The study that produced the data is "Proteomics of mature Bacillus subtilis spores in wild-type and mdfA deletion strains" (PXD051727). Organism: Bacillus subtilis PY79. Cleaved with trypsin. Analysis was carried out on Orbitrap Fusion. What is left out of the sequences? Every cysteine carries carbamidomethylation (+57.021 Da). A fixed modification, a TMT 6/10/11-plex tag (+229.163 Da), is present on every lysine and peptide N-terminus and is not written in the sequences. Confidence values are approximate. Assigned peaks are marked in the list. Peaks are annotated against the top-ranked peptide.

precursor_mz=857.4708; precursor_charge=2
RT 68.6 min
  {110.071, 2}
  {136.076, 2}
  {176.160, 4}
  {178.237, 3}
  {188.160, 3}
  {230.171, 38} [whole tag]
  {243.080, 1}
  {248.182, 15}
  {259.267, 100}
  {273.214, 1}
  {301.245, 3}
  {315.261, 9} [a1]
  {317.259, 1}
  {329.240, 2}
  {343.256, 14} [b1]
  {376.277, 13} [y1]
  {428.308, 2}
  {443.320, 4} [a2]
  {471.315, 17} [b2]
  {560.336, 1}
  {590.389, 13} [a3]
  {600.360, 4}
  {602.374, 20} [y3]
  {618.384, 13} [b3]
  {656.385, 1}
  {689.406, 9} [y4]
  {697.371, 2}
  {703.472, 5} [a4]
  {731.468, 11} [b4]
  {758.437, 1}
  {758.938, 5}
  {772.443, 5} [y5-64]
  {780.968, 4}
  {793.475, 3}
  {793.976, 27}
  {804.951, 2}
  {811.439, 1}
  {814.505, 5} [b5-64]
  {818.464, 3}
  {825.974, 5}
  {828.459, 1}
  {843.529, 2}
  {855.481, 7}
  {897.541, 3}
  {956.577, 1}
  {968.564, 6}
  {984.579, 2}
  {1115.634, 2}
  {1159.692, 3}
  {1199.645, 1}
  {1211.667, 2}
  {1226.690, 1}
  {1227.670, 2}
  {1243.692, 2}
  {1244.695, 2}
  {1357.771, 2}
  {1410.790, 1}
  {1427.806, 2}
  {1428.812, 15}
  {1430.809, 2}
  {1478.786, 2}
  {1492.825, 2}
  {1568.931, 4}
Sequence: LQFLM(+15.99)M(+15.99)SPEK
Assignment confidence: 0.99
Competing matches: none close
Modified residues: oxidation on M5 and oxidation on M6
Molecular formula: C71[13C]8H130N14[15N]2O21S2
Monoisotopic mass: 1712.9247 Da
Precursor error: +1.4 ppm
Intensity explained: 40%
Bonds covered: 7 of 9
Taxon: Bacillus subtilis
Order not shown by the fragments: P8-E9